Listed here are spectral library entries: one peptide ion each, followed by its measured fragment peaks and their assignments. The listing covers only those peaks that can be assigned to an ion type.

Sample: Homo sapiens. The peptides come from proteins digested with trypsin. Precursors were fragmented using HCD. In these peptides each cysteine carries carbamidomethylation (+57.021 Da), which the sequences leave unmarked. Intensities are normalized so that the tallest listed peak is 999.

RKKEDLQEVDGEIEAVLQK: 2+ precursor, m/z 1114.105
1669.845(241) (b14)
1427.725(187) (b12)
1241.654(979) (b10)
1126.623(262) (b9)
1105.597(494) (precursor-NH3++)
1105.101(261) (precursor-H2O++)
1041.552(471) (b18++ iso1)
1041.049(329) (b18++)
1027.558(417) (b8)
986.556(566) (y9)
977.020(493) (b17++)
920.479(630) (b16++)
898.516(201) (b7)
870.945(612) (b15++)
835.426(370) (b14++)
800.490(133) (y7)
770.904(227) (b13++)
770.455(179) (b6)
714.356(241) (b12++)
687.408(178) (y6)
657.371(999) (b5)
640.341(189) (b5-NH3)
558.364(374) (y5)
542.347(161) (b4)
487.327(275) (y4)
413.300(127) (b3)
388.257(711) (y3)
302.099(134) (int(DGE))
300.155(130) (int(GEI))
275.172(249) (y2)
258.145(449) (y2-NH3)
257.162(244) (y2-H2O)
242.151(282) (int(LQ))
129.103(232) (y1-H2O)
ID confidence: 99%

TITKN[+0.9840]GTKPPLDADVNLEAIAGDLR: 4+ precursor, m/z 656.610
845.467(57) (b8)
834.439(147) (b16++ iso1)
833.940(122) (b16++)
824.939(28) (b16-H2O++)
776.928(31) (b15++)
727.382(180) (b14++)
715.414(243) (y7)
644.374(158) (y6)
609.293(83) (int(PPLDAD))
559.315(26) (b5)
531.292(519) (y5)
460.254(266) (y4)
423.227(80) (int(PPLD))
288.204(999) (y2)
271.178(31) (y2-NH3)
243.135(26) (int(LE))
230.152(69) (int(TK))
215.140(133) (b2)
187.145(156) (a2)
185.130(26) (int(AI))
175.120(188) (y1)
157.134(83) (int(AI-CO))
ID confidence: 90%